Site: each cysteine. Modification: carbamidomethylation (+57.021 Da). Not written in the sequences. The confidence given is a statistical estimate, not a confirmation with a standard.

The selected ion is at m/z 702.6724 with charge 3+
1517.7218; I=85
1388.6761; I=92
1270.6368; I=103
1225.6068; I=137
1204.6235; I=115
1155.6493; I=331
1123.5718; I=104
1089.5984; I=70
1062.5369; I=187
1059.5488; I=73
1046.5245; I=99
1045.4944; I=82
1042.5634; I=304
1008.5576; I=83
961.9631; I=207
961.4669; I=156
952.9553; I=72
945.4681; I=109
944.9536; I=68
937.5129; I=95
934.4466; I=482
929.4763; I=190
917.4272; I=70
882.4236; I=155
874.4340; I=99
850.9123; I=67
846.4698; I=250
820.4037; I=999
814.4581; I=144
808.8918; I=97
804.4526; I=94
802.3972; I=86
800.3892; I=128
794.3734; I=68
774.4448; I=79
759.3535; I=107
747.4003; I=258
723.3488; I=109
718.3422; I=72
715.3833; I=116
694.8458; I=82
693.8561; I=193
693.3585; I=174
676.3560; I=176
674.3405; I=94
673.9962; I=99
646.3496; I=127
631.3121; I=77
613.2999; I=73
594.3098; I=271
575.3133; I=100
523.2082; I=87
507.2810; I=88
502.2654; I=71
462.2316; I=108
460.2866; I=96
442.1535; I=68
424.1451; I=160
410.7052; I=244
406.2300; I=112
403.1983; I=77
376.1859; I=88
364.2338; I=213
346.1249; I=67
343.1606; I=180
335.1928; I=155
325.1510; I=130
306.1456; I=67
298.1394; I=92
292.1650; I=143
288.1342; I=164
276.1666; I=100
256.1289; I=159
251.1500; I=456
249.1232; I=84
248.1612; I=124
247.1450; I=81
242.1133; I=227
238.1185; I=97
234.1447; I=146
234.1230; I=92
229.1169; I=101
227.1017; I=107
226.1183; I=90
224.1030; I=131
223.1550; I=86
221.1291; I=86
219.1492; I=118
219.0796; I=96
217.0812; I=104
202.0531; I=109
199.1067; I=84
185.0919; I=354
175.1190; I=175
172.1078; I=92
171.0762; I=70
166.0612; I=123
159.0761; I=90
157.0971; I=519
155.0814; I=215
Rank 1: SPGTFVEYYKNPESTASTK
Conf.: high, 99%
Elemental formula: C94H140N22O33
Calculated monoisotopic mass: 2104.9953 Da
Error: +0.0 ppm
Backbone bonds with an ion: 16 of 18
Protein: AMP-binding enzyme (SPO3296, Q5LNB6)
Position in protein: 428-446
Protein's organism: Ruegeria pomeroyi
What each peak is:
- a2, 157.0971
- b2, 185.0919
- b3-H2O, 224.1030
- internal PGT-H2O, 238.1185
- b3, 242.1133
- y2, 248.1612
- internal PGT, 256.1289
- internal GTF-H2O, 288.1342
- internal GTF, 306.1456
- b4-H2O, 325.1510
- y3, 335.1928
- b4, 343.1606
- internal FVE, 376.1859
- internal PGTF, 403.1983
- y4, 406.2300
- y8 2+, 410.7052
- internal PGTFV, 502.2654
- y5, 507.2810
- y6, 594.3098
- y11 2+, 613.2999
- internal PGTFVE, 631.3121
- y12 2+, 694.8458
- b7, 718.3422
- y7, 723.3488
- y13 2+, 759.3535
- y14-NH3 2+, 800.3892
- y8-H2O, 802.3972
- y14 2+, 808.8918
- y8, 820.4037
- y15 2+, 882.4236
- y9-NH3, 917.4272
- y9, 934.4466
- y17-NH3 2+, 952.9553
- y17 2+, 961.4669
- y17 2+ M+1, 961.9631
- y10, 1062.5369
- y11, 1225.6068
- y12, 1388.6761
- y13, 1517.7218
Probable co-eluting peptide: IHILDVGQVQQR/2 at m/z 703.40, with y1 175.1190, b2 251.1500, b3 364.2338, y6 715.3833, y7 814.4581, y8 929.4763, y9 1042.5634, y10 1155.6493

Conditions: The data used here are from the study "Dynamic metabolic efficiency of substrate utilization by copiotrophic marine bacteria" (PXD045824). The study covers Alteromonas macleodii and Ruegeria pomeroyi DSS-3. The sample: strain: DSS-3; material: cells; medium: glucose + acetate. Peptides were produced with trypsin as the protease. The peptides were measured on Orbitrap Fusion.